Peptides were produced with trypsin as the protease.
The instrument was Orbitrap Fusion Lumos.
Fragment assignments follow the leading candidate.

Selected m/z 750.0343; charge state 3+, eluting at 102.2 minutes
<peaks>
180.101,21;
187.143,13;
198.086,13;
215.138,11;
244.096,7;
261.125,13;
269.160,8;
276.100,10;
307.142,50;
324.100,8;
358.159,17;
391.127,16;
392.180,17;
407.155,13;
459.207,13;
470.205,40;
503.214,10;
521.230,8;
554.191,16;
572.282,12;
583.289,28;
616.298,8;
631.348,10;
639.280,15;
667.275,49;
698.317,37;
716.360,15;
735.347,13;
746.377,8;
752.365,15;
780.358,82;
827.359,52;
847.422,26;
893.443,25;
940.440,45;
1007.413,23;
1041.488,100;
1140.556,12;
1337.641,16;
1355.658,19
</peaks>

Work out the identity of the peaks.
307.142 [y2] | 470.205 [y3] | 583.289 [y4] | 698.317 [y5] | 827.359 [y6] | 940.440 [y7] | 1041.488 [y8] | 1140.556 [y9] | 1355.658 [y12] | 261.125 [b2] | 667.275 [b5] | 780.358 [b6] | 893.443 [b7] | 1337.641 [y12-H2O] | 716.360 [b6-CH4SO] | 639.280 [a5] | 752.365 [a6] | 187.143 [int. TL-CO] | 215.138 [int. TL] | 276.100 [int. M[Oxidation]Q] | 324.100 [int. YC[Carbamidomethyl]] | 358.159 [int. LED] | 391.127 [int. M[Oxidation]QD] | 392.180 [int. DYL] | 407.155 [int. QDY] | 459.207 [int. TLED] | 554.191 [int. M[Oxidation]QDY]

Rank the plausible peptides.
IM[Oxidation]QDYLIGGTVTLEDLYC[Carbamidomethyl]K
Confidence: near certain

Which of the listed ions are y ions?
y2, y3, y4, y5, y6, y7, y8, y9 and y12.

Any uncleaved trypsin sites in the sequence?
No.